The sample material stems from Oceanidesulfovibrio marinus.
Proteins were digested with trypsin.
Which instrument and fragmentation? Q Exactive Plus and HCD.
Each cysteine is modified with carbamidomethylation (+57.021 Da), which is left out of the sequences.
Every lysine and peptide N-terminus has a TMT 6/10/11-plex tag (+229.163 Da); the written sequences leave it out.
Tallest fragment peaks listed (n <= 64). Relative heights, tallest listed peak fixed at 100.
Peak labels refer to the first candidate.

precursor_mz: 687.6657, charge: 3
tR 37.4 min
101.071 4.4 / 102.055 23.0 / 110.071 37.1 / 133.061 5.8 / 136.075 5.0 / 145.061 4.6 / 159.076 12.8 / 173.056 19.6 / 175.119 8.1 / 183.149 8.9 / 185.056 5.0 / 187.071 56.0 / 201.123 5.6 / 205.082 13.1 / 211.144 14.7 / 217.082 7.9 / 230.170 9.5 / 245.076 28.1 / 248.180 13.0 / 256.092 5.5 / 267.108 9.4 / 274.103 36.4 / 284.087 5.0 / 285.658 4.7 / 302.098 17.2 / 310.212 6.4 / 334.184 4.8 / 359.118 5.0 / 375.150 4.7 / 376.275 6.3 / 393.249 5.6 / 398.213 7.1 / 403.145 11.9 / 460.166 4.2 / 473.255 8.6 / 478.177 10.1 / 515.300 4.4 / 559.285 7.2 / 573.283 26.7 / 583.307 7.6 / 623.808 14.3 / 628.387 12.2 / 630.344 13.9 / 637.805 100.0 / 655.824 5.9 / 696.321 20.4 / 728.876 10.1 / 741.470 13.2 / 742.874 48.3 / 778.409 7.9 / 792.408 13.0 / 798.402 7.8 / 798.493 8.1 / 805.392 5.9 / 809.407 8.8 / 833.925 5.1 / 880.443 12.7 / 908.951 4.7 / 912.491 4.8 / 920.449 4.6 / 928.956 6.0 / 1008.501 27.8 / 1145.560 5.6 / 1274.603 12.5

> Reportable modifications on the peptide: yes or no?
No, none to report.

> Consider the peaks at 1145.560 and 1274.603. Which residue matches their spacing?
Subtraction gives 129.043, which matches the residue mass of glutamate (E) (129.043).

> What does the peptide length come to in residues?
17 residues long.

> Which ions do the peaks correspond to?
205.082: y2 | 478.177: y5 | 696.321: b4 | 809.407: b5 | 880.443: b6 | 1008.501: b7 | 1145.560: b8 | 573.283: b8²⁺ | 1274.603: b9 | 637.805: b9²⁺ | 742.874: b11²⁺ | 792.408: b12²⁺ | 928.956: b15²⁺ | 187.071: y2-H2O | 302.098: y3-H2O | 359.118: y4-H2O | 460.166: y5-H2O | 833.925: b13-H2O²⁺ | 920.449: b15-NH3²⁺ | 145.061: int GD-CO | 159.076: int TG | 173.056: int GD | 183.149: int PL-CO | 201.123: int VT | 211.144: int PL | 217.082: int DE-CO | 245.076: int DE | 256.092: int TGD-H2O | 267.108: int HE | 274.103: int TGD | 310.212: int PLV | 403.145: int TGDE | 583.307: int PLVTGD | 101.071: immonium Q | 102.055: immonium E | 110.071: immonium H | 136.075: immonium Y | 230.170: tag ion

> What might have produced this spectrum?
GMYDLAQHEPLVTGDEG
How sure: near certain, 99%

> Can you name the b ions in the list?
b4, b5, b6, b7, b8, b9, b11, b12 and b15.

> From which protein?
Uncharacterized protein (DQK91_07170, A0A6P1ZM83), residues 146 to 162.